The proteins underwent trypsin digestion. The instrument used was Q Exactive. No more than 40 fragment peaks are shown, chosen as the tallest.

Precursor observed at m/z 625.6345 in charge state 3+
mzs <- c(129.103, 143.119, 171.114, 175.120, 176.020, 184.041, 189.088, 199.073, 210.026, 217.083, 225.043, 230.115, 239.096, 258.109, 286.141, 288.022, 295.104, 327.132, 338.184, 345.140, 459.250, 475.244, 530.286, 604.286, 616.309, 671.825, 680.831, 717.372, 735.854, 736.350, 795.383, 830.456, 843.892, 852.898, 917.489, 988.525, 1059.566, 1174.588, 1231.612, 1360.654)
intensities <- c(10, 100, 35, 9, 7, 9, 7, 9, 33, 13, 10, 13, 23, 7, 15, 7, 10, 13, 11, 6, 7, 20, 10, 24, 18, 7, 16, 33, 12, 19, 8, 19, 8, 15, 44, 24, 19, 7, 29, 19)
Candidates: {"AVDTQEGDAASLLEHYR": "almost certain"}
PTMs: none | Formula: C79H123N23O30 | Precursor error: +0.6 ppm | Cleavages seen: 14 of 16 | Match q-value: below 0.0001 | Precursor neutral mass: 1873.882 Da | Residues the ladder does not order: A1-V2, T4-Q5
Ion assignments: a2 (143.119), b2 (171.114), y1 (175.120), int DT-CO (189.088), int DT-H2O (199.073), int DT (217.083), int TQ (230.115), int QE (258.109), b3 (286.141), int DTQ-H2O (327.132), y2 (338.184), int DTQ (345.140), y7 2+ (459.250), y3 (475.244), y9 2+ (530.286), y4 (604.286), y11 2+ (616.309), y12-H2O 2+ (671.825), y12 2+ (680.831), y5 (717.372), y13-H2O 2+ (735.854), y13-NH3 2+ (736.350), y14 2+ (795.383), y6 (830.456), y15-H2O 2+ (843.892), y15 2+ (852.898), y7 (917.489), y8 (988.525), y9 (1059.566), y10 (1174.588), y11 (1231.612), y12 (1360.654)